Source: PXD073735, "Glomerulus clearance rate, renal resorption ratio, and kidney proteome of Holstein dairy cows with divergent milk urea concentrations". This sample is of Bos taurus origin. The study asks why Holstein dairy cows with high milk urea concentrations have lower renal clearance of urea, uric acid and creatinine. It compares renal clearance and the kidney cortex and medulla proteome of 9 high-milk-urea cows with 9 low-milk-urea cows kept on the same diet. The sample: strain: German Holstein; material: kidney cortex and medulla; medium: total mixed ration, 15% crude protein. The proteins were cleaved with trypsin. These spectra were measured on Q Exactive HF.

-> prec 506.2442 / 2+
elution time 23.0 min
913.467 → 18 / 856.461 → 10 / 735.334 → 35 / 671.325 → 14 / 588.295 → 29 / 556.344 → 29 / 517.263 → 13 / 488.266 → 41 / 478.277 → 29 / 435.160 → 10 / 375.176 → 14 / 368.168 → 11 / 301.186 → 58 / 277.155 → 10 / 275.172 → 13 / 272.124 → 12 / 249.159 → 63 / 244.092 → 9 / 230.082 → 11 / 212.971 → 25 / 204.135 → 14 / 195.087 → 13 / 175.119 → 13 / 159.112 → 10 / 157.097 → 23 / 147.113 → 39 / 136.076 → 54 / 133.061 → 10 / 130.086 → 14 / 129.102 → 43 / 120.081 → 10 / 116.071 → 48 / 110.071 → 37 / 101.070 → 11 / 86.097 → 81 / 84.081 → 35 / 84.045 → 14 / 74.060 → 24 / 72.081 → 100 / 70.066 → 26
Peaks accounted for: [(147.113, "y1 +K"), (204.135, "y2 +G"), (301.186, "y3 +P"), (517.263, "y5 +SE"), (588.295, "y6 +A"), (735.334, "y7 +M[Oxidation]"), (368.168, "y7++"), (277.155, "b2 +LY"), (129.102, "y1-H2O"), (130.086, "y1-NH3"), (249.159, "a2"), (70.066, "immonium P"), (84.045, "immonium E-H2O"), (84.081, "immonium K-NH3"), (86.097, "immonium L/I"), (136.076, "immonium Y")]
Best hit: LYM[Oxidation]ASEPGK
Confidence: 99%
Alternative assignments: nothing close
PTMs: oxidation on M3; Calculated mass: 1010.4743 Da; Intensity explained: 50%; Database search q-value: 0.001; Neutral mass: 1010.474 Da; Specificity: one end was not made by the enzyme